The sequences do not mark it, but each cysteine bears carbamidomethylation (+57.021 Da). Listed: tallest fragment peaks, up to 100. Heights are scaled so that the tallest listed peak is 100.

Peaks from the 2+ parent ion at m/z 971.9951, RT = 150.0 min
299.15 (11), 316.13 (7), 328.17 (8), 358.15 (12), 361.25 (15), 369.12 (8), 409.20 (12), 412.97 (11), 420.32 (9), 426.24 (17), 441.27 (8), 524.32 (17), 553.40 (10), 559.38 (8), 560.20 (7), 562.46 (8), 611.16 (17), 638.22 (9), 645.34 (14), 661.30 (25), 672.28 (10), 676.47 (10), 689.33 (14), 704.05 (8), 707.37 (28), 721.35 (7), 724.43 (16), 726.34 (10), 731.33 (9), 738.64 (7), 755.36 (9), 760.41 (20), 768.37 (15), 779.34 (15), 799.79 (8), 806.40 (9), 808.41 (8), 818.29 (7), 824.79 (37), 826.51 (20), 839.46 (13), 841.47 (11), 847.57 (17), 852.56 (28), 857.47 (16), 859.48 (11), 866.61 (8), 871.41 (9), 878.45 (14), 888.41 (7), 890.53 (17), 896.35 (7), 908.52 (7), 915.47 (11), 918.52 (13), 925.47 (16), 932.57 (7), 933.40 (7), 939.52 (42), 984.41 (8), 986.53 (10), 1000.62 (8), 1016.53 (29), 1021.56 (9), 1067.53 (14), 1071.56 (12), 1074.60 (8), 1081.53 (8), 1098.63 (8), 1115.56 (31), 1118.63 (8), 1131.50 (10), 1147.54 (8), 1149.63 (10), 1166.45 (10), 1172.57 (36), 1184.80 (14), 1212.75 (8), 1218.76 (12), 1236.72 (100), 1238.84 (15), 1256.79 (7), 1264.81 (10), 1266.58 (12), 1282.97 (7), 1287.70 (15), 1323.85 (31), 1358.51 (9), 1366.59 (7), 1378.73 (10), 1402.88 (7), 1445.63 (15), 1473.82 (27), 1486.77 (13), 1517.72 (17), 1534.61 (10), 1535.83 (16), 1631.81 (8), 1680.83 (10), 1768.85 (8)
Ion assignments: [(361.25, "y3"), (409.20, "b3"), (524.32, "y4"), (689.33, "b6-H2O"), (707.37, "b6"), (724.43, "y6"), (824.79, "y15²⁺"), (852.56, "y7"), (939.52, "y8"), (986.53, "b9-H2O"), (1074.60, "b10-NH3"), (1236.72, "y11"), (1323.85, "y12"), (1631.81, "y15-NH3"), (1768.85, "b16")]
Call: FFNPNSPSLSQLSYVSR (confident)
Modifications: none | Elemental formula: C88H131N23O27 | Theoretical neutral mass: 1941.9585 Da | Precursor mass error: +8.8 ppm | Bonds covered: 10 of 16 | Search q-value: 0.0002 | Observed mass: 1941.976 Da | Order not shown by the fragments: P4-N5, P7-L9, L12-S13, V15-S16

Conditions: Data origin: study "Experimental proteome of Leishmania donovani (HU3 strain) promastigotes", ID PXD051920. The sample originates from Leishmania donovani. Mid-log promastigotes lysed in SDS/urea buffer; S-Trap trypsin digestion or short-run SDS-PAGE in-gel digestion with trypsin or chymotrypsin; C18 desalting; nanoLC (180 min gradient, C18) on LTQ-Orbitrap Velos Pro, top-20 DDA with dynamic exclusion. The proteins underwent trypsin digestion. The experiment used LTQ Orbitrap Velos as its mass spectrometer. Fragment tolerance: 0.5 m/z.